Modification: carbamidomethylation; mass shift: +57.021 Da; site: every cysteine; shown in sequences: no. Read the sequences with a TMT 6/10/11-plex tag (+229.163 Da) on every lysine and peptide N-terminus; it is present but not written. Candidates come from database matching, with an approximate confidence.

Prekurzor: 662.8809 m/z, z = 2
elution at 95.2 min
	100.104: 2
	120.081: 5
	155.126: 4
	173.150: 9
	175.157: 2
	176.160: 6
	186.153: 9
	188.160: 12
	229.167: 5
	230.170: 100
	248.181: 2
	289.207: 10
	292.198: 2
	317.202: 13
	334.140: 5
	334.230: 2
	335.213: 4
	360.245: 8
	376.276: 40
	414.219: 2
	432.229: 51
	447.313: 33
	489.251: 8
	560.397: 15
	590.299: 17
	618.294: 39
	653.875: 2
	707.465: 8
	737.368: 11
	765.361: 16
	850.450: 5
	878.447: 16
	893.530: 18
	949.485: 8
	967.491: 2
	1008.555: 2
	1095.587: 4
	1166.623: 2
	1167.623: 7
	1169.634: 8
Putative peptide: SDGEFLAK
Match probability: 0.99
Formula: C54[13C]8H99N11[15N]2O18 | Calculated monoisotopic mass: 1323.7440 Da | Explained intensity: 83% | Cleavages seen: 7 of 7 | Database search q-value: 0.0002 | Measured neutral mass: 1323.747 Da
Ion assignments:
imm. F	120.08
tag ion	230.17
a1	289.21
b1	317.20
int GEF	334.14
y1	376.28
b2-H2O	414.22
b2	432.23
y2	447.31
b3	489.25
y3	560.40
a4	590.30
b4	618.29
parent-H2O^2+	653.88
y4	707.47
a5	737.37
b5	765.36
a6	850.45
b6	878.45
y6	893.53
b7	949.49
y7	1008.56

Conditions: Material from Emiliania huxleyi was analysed. Digestion was done with trypsin. Instrument and fragmentation method: Q Exactive HF, HCD.